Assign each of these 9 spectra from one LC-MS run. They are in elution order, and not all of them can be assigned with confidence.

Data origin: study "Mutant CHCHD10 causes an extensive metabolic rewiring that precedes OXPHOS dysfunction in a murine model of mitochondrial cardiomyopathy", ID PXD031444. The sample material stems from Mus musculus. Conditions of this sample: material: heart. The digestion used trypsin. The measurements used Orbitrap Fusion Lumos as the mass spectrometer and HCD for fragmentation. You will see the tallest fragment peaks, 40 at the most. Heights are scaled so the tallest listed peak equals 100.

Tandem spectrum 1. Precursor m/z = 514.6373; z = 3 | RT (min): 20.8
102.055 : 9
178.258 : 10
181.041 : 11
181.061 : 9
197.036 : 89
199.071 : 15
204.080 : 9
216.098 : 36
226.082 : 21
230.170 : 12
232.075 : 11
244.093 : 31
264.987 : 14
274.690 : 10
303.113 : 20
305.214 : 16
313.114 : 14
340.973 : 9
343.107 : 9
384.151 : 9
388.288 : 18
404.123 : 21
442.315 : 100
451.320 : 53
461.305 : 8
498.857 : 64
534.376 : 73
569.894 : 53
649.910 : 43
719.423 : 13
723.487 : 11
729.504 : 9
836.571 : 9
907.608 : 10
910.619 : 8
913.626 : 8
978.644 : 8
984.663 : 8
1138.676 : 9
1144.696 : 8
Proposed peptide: NEC[Carbamidomethyl]AAIK[TMTpro]K[TMTpro] (confident)
Explained intensity: 62%; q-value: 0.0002; Precursor neutral mass: 1540.890 Da
Peak identities:
* 451.32 = y1
* 442.32 = y2++
* 498.86 = y3++
* 534.38 = y4++
* 569.89 = y5++
* 649.91 = y6++
* 244.09 = b2
* 404.12 = b3
* 226.08 = b2-H2O
* 216.10 = a2
* 204.08 = internal-C[Carbamidomethyl]A-CO
* 232.08 = internal-C[Carbamidomethyl]A
* 303.11 = internal-C[Carbamidomethyl]AA
* 102.06 = imm(E)
* 305.21 = whole tag

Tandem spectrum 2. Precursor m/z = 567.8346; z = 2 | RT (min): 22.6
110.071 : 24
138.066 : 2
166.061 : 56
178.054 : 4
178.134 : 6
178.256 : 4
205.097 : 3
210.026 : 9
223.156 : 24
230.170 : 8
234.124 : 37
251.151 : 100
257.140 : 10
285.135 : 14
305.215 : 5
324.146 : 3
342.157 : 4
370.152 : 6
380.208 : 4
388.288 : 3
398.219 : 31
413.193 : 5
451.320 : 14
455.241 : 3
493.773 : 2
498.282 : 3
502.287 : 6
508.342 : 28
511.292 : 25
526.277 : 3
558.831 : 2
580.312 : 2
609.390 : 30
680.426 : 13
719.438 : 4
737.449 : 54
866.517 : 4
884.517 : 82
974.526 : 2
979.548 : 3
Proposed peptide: IHFGATGK[TMTpro] (confident)
Explained intensity: 77%; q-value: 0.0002; Precursor neutral mass: 1133.655 Da
Peak identities:
* 451.32 = y1
* 508.34 = y2
* 609.39 = y3
* 680.43 = y4
* 737.45 = y5
* 884.52 = y6
* 511.29 = y7++
* 251.15 = b2
* 398.22 = b3
* 455.24 = b4
* 526.28 = b5
* 719.44 = y5-H2O
* 502.29 = y7-H2O++
* 380.21 = b3-H2O
* 223.16 = a2
* 498.28 = a5
* 558.83 = prec-H2O++
* 205.10 = internal-FG
* 257.14 = internal-HF-CO
* 285.14 = internal-HF
* 342.16 = internal-HFG
* 413.19 = internal-HFGA
* 110.07 = imm(H)
* 305.22 = whole tag

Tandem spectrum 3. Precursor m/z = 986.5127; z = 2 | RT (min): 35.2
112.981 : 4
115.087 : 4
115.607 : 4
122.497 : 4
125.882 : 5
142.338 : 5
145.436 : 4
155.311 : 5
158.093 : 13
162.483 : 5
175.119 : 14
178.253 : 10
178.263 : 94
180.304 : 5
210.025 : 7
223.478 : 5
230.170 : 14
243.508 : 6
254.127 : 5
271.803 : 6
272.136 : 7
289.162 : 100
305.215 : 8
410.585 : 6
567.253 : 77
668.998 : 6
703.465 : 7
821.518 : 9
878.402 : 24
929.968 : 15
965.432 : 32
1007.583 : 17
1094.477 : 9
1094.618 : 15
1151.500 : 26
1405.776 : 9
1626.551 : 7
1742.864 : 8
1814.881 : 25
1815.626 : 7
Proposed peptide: IFQK[TMTpro]GESPVDYDGGR (confident)
Explained intensity: 59%; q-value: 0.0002; Precursor neutral mass: 1971.011 Da
Peak identities:
* 175.12 = y1
* 289.16 = y3
* 567.25 = y5
* 878.40 = y8
* 965.43 = y9
* 1094.48 = y10
* 1151.50 = y11
* 929.97 = y14++
* 821.52 = b4
* 1007.58 = b6
* 1094.62 = b7
* 1405.78 = b10
* 158.09 = y1-NH3
* 272.14 = y3-NH3
* 305.22 = whole tag

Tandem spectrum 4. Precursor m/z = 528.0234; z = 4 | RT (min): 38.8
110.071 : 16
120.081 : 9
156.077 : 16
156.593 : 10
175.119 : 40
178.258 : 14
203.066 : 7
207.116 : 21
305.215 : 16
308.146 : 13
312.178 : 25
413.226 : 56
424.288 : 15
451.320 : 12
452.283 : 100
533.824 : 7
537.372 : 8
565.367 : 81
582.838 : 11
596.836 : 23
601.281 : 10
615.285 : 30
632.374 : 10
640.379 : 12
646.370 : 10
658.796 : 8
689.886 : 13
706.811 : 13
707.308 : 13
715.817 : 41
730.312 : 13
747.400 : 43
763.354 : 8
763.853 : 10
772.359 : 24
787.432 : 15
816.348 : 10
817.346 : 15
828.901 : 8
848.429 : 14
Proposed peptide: [TMTpro]-FIINDREVSDSDTHR selected as M+1 (confident)
Explained intensity: 87%; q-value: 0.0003; Precursor neutral mass: 2108.064 Da (M+1 peak)
Peak identities:
* 175.12 = y1
* 312.18 = y2
* 156.59 = y2++
* 413.23 = y3
* 207.12 = y3++
* 615.29 = y5
* 308.15 = y5++
* 730.31 = y6
* 817.35 = y7
* 601.28 = y10++
* 658.80 = y11++
* 715.82 = y12++
* 772.36 = y13++
* 828.90 = y14++
* 452.28 = b1
* 565.37 = b2
* 596.84 = b7++
* 646.37 = b8++
* 689.89 = b9++
* 747.40 = b10++
* 848.43 = b12++
* 706.81 = y12-H2O++
* 707.31 = y12-NH3++
* 763.35 = y13-H2O++
* 763.85 = y13-NH3++
* 424.29 = a1
* 537.37 = a2
* 203.07 = internal-SD
* 110.07 = imm(H)
* 120.08 = imm(F)
* 305.22 = whole tag

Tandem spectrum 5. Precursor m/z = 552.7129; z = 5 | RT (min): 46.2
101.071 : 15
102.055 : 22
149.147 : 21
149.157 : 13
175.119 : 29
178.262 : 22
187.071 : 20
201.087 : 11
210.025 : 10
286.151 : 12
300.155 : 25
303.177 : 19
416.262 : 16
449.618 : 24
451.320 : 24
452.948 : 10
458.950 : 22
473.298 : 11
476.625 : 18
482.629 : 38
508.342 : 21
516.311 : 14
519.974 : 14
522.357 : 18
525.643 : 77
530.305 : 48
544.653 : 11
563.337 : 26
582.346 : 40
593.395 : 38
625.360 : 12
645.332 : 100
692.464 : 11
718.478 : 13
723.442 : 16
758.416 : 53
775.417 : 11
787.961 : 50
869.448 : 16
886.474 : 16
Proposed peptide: K[TMTpro]K[TMTpro]HADSVAELGEQIDNLQR (leaning); alternatively [TMTpro]-KK[TMTpro]HADSVAELGEQIDNLQR (doubtful)
These differ only in where the modification sits.
Precursor neutral mass: 2758.528 Da
Peak identities, taking the likeliest candidate:
* 175.12 = y1
* 303.18 = y2
* 416.26 = y3
* 530.31 = y4
* 645.33 = y5
* 758.42 = y6
* 886.47 = y7
* 458.95 = b7+++
* 723.44 = b8++
* 482.63 = b8+++
* 787.96 = b9++
* 525.64 = b9+++
* 563.34 = b10+++
* 582.35 = b11+++
* 625.36 = b12+++
* 286.15 = y2-NH3
* 869.45 = y7-NH3
* 187.07 = internal-AD
* 201.09 = internal-AE
* 300.16 = internal-VAE
* 101.07 = imm(Q)
* 102.06 = imm(E)

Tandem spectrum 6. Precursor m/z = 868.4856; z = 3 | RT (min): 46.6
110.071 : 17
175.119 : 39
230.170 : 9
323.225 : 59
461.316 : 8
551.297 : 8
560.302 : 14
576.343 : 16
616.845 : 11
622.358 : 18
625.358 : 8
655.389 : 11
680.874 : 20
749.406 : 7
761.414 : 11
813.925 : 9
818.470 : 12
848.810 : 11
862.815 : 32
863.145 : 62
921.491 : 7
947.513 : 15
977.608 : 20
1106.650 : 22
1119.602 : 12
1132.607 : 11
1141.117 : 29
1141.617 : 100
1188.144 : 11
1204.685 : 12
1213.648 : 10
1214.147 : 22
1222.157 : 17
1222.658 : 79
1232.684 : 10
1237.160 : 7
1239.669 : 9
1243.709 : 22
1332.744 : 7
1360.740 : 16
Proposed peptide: no peptide assigned
Precursor neutral mass: 2602.435 Da

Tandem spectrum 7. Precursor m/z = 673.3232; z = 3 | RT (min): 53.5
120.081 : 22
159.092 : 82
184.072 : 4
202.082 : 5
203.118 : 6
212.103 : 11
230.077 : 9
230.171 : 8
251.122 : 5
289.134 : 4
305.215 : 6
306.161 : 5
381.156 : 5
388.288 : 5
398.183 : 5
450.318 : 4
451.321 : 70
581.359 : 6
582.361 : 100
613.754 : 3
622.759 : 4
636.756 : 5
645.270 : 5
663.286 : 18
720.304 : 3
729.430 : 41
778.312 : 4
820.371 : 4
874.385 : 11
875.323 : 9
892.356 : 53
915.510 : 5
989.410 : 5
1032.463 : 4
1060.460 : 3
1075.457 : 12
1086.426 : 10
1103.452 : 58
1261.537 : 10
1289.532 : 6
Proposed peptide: NDGNYRGDPNWFMK[TMTpro] (confident)
Explained intensity: 84%; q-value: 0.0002; Precursor neutral mass: 2016.948 Da
Peak identities:
* 451.32 = y1
* 582.36 = y2
* 729.43 = y3
* 915.51 = y4
* 230.08 = b2
* 720.30 = b6
* 892.36 = b8
* 989.41 = b9
* 1103.45 = b10
* 1289.53 = b11
* 645.27 = b11++
* 875.32 = b8-NH3
* 1086.43 = b10-NH3
* 636.76 = b11-NH3++
* 202.08 = a2
* 1075.46 = a10
* 1261.54 = a11
* 212.10 = internal-PN
* 398.18 = internal-PNW
* 120.08 = imm(F)
* 159.09 = imm(W)
* 305.22 = whole tag

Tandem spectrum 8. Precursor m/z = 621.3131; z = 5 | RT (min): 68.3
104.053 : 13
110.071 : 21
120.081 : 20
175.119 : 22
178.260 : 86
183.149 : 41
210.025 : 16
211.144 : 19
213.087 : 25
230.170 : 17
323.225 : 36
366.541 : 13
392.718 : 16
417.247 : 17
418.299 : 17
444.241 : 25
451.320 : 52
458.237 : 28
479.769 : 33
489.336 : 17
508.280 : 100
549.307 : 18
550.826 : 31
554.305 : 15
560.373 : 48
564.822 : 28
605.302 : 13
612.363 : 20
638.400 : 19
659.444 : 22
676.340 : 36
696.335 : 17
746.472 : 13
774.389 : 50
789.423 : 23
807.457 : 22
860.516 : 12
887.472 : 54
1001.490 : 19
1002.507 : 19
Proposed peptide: [TMTpro]-DSMTISWHEPLSDGGSPILGYHIER selected as M+1 (fairly confident)
Explained intensity: 24%; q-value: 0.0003; Precursor neutral mass: 3101.529 Da (M+1 peak)
Peak identities:
* 175.12 = y1
* 417.25 = y3
* 554.31 = y4
* 774.39 = y6
* 887.47 = y7
* 444.24 = y7++
* 549.31 = y9++
* 366.54 = y9+++
* 696.34 = b9++
* 104.05 = imm(M)
* 110.07 = imm(H)

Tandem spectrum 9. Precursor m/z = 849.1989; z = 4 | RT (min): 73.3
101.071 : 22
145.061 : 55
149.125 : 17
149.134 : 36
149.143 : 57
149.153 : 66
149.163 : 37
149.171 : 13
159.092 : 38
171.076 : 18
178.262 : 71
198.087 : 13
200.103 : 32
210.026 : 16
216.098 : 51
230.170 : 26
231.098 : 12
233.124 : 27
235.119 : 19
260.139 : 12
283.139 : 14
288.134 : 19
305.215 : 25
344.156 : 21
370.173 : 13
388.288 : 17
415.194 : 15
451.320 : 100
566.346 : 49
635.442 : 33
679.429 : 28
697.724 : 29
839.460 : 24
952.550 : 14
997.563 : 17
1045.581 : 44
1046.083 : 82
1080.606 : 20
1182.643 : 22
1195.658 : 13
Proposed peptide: SGAQATWTEVSWPHEK[TMTpro]VDGALC[Carbamidomethyl]LDK[TMTpro] (fairly confident)
Explained intensity: 49%; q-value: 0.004; Precursor neutral mass: 3392.766 Da
Peak identities:
* 451.32 = y1
* 566.35 = y2
* 679.43 = y3
* 839.46 = y4
* 952.55 = y5
* 1080.61 = y7
* 1045.58 = y13++
* 145.06 = b2
* 216.10 = b3
* 344.16 = b4
* 415.19 = b5
* 198.09 = b3-H2O
* 101.07 = imm(Q)
* 159.09 = imm(W)
* 305.22 = whole tag
* 1046.08 = y13++ isotope